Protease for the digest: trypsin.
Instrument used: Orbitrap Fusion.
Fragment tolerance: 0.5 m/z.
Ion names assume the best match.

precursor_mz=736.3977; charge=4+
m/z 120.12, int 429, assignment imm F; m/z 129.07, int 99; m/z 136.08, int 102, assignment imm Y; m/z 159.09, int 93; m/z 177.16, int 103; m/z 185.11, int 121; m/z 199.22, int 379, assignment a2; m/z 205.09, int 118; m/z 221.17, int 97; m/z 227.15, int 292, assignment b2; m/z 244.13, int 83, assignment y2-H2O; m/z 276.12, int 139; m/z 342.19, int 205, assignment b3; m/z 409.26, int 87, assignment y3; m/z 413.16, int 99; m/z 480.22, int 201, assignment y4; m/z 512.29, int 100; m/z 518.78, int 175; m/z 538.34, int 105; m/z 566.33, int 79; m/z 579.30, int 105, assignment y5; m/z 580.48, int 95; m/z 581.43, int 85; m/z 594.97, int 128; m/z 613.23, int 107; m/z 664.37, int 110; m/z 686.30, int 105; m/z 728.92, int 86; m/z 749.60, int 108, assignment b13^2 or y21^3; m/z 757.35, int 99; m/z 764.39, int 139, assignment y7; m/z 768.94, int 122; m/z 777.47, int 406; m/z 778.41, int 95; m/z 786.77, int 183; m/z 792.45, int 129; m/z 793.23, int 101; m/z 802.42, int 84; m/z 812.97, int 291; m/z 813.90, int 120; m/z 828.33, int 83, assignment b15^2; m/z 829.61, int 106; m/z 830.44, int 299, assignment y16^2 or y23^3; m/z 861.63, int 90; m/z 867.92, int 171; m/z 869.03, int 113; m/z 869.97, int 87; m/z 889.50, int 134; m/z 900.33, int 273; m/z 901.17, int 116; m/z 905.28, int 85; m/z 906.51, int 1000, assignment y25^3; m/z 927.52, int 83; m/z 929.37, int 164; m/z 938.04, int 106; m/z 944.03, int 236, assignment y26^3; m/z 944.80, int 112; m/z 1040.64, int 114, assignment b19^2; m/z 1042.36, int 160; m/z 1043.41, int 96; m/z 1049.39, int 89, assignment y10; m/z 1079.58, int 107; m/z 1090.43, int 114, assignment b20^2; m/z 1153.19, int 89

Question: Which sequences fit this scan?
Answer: ILDLLEGRPIYTLTGHTDAVNAVAFSR
Probability correct: 0.99

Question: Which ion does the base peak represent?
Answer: m/z 906.51 is assigned as y25^3, that is, the last 25 residues (DLLEGRPIYTLTGHTDAVNAVAFSR), charge 3+.